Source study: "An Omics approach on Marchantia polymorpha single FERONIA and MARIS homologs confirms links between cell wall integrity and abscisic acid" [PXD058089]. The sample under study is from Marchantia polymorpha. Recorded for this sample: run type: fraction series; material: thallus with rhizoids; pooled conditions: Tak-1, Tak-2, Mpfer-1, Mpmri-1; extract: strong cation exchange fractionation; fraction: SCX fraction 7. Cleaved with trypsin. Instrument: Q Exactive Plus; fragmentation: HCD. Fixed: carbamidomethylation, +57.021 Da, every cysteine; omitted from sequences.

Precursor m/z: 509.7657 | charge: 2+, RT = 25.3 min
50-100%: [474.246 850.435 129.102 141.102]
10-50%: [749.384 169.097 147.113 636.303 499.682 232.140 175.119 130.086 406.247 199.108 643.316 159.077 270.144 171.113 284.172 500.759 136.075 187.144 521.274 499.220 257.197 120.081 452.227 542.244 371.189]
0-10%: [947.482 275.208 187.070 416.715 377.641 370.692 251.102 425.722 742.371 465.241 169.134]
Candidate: APTIDDMKK
Match probability: 99%
Monoisotopic mass: 1017.5165 Da; Mass error: +0.4 ppm; Share of listed intensity explained: 73%; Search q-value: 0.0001
Labelled peaks: y_1-H2O (129.102), y_1-NH3 (130.086), a_2 (141.102), y_1 (147.113), b_2 (169.097), internal PT-CO (171.113), internal PT (199.108), y_2-H2O (257.197), b_3 (270.144), y_2 (275.208), y_3 (406.247), y_7-H2O(2+) (416.715), y_7(2+) (425.722), y_8-H2O(2+) (465.241), y_8(2+) (474.246), parent-H2O(2+) (500.759), y_4 (521.274), internal PTIDD (542.244), y_5 (636.303), y_6 (749.384), y_7 (850.435), y_8 (947.482)